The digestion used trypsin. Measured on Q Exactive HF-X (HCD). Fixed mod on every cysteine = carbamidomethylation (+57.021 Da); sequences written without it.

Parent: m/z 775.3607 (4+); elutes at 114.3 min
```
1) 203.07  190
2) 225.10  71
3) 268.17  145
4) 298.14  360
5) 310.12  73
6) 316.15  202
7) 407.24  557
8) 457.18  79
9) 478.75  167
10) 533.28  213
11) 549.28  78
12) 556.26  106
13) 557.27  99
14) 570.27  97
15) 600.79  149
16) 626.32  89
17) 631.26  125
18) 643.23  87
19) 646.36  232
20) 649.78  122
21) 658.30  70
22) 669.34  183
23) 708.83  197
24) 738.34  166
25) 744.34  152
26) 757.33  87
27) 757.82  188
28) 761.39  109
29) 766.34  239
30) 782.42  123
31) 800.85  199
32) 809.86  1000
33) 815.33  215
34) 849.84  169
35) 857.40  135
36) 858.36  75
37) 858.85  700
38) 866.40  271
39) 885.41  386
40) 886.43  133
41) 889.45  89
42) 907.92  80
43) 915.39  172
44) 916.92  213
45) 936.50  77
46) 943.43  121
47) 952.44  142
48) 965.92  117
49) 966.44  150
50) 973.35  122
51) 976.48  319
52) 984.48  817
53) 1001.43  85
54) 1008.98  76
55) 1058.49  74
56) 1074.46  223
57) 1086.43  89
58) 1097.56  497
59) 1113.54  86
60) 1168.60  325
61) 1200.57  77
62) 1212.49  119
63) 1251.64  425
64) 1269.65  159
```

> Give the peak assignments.
407.24 is y3 +PER[+6.0201]; 631.26 is y5 +GS[+79.9663]; 744.34 is y6 +L; 1074.46 is y9 +SQD; 649.78 is y11++ +SH; 757.82 is y13++ +TD; 815.33 is y14++ +D; 858.85 is y15++ +S; 915.39 is y16++ +L; 965.92 is y17++ +T; 1001.43 is y18++ +A; 203.07 is b2 +DS; 316.15 is b3 +L; 738.34 is b7; 885.41 is b8 +F; 984.48 is b9 +V; 1097.56 is b10 +L; 549.28 is b10++; 1168.60 is b11 +A; 1269.65 is b12 +T; 533.28 is y5-H3PO4; 646.36 is y6-H3PO4; 761.39 is y7-H3PO4; 889.45 is y8-H3PO4; 976.48 is y9-H3PO4; 1113.54 is y10-H3PO4; 557.27 is y10-H3PO4++; 1200.57 is y11-H3PO4; 600.79 is y11-H3PO4++; 658.30 is y12-H3PO4++; 708.83 is y13-H3PO4++; 766.34 is y14-H3PO4++; 809.86 is y15-H3PO4++; 849.84 is y15-H2O++; 866.40 is y16-H3PO4++; 916.92 is y17-H3PO4++; 952.44 is y18-H3PO4++; 1008.98 is y19-H3PO4++; 298.14 is b3-H2O; 1251.64 is b12-H2O; 626.32 is b12-H2O++; 225.10 is internal SH; 310.12 is internal DGH; 457.18 is internal DGHF

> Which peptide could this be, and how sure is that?
* DSLLDGHFVLATLSDTDSHSQDLGS[+79.9663]PER[+6.0201] - 99%

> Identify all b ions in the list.
b2, b3, b7, b8, b9, b10, b11 and b12.

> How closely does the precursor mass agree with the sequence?
Computed m/z 775.3566, giving +5.3 ppm error.

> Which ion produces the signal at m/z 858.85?
m/z 858.85: y15++, the last 15 residues (SDTDSHSQDLGSPER), charge 2+.

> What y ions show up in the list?
y3, y5, y6, y9, y11, y13, y14, y15, y16, y17 and y18.